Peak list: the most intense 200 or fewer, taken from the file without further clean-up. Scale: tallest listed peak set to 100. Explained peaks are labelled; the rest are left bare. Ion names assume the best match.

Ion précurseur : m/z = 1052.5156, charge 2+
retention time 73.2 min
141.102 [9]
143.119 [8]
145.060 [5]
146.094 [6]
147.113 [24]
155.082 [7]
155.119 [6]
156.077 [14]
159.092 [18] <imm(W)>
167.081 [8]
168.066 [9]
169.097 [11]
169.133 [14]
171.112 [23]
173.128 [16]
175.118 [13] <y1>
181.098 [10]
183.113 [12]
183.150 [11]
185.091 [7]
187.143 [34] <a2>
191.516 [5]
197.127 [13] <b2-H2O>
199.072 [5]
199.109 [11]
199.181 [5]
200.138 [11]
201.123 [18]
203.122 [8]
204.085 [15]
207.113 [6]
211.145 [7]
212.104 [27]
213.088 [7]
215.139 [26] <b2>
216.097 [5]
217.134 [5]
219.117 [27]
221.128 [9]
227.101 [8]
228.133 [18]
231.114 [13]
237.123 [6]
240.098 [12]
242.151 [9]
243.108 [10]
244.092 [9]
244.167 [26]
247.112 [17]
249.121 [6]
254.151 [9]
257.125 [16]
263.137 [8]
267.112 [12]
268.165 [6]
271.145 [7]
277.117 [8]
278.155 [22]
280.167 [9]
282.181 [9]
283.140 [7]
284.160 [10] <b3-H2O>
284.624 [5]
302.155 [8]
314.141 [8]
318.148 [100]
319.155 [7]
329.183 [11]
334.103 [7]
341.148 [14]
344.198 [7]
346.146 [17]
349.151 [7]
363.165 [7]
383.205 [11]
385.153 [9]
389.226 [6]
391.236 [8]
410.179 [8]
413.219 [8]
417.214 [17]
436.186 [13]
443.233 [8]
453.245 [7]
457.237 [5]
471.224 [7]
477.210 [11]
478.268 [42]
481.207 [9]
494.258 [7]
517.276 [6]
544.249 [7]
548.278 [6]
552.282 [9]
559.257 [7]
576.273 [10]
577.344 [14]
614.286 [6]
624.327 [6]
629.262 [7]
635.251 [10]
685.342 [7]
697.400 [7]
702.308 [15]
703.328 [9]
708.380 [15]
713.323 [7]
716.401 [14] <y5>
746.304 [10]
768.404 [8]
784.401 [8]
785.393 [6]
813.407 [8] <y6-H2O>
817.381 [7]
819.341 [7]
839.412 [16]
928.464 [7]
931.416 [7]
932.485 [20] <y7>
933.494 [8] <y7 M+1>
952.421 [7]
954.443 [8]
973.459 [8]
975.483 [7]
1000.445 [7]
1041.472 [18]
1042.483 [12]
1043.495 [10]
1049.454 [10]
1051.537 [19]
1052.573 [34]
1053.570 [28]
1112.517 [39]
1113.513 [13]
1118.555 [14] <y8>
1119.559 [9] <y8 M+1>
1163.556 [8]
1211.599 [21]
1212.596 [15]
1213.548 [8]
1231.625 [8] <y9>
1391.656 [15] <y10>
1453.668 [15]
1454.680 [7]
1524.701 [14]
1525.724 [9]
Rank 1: TISAPNEC[+57.0215]LWTDWLLER, fairly confident
Mods: carbamidomethylation on C8
Monoisotopic mass: 2103.0095 Da
Specificity: one end was not made by the enzyme

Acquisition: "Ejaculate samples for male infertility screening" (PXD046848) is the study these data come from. Species of origin: Homo sapiens. Sample details: material: whole ejaculate; clinical group: healthy normozoospermic fertile. The sample was digested using trypsin. Acquisition was done on Q Exactive HF.